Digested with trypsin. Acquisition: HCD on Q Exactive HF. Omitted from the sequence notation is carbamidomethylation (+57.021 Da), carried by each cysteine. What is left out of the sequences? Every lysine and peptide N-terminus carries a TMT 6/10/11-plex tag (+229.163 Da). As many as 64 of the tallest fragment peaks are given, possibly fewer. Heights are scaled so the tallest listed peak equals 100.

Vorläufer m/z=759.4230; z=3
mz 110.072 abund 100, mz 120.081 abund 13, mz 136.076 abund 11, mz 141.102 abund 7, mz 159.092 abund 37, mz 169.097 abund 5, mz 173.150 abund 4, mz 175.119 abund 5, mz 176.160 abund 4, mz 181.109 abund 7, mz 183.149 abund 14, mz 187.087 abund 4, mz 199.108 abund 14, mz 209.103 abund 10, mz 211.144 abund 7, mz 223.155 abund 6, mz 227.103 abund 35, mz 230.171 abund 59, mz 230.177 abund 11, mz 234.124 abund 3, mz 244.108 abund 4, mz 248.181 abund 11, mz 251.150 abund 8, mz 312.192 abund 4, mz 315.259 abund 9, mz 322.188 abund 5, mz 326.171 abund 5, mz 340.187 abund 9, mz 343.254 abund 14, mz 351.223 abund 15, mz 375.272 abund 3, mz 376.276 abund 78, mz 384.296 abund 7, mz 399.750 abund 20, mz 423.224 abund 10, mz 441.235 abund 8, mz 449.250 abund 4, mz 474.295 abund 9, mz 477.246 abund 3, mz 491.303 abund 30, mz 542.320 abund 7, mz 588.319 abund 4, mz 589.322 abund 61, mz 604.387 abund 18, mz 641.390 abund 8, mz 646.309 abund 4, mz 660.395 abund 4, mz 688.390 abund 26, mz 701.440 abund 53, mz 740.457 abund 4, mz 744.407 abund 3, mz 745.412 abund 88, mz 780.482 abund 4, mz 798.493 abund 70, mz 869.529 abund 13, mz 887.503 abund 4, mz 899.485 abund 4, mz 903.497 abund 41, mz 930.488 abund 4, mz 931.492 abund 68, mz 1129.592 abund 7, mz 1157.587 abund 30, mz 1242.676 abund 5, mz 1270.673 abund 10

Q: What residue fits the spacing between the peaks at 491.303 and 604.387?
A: Spacing 113.084 -> leucine or isoleucine (L/I), residue mass 113.084.

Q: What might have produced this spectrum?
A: IMDVGWPELHAPPLDK
Confidence: firm, 99%

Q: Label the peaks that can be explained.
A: 376.28 y(1)+, 491.30 y(2)+, 604.39 y(3)+, 701.44 y(4)+, 351.22 y(4)++, 798.49 y(5)+, 399.75 y(5)++, 869.53 y(6)+, 343.25 b(1)+, 474.30 b(2)+, 589.32 b(3)+, 688.39 b(4)+, 745.41 b(5)+, 931.49 b(6)+, 1157.59 b(8)+, 1270.67 b(9)+, 780.48 y(5)-H2O+, 315.26 a(1)+, 660.40 a(4)+, 903.50 a(6)+, 1129.59 a(8)+, 1242.68 a(9)+, 141.10 internal-AP-CO, 169.10 internal-AP, 181.11 internal-HA-CO, 183.15 internal-PL-CO, 199.11 internal-PE-CO, 209.10 internal-HA, 211.14 internal-PL, 223.16 internal-LH-CO, 227.10 internal-PE, 244.11 internal-GW, 251.15 internal-LH, 322.19 internal-LHA, 326.17 internal-PLD, 340.19 internal-PEL, 423.22 internal-PPLD, 477.25 internal-PELH, 110.07 imm. H, 159.09 imm. W, 230.17 cleaved tag

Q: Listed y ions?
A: y1, y2, y3, y4, y5 and y6.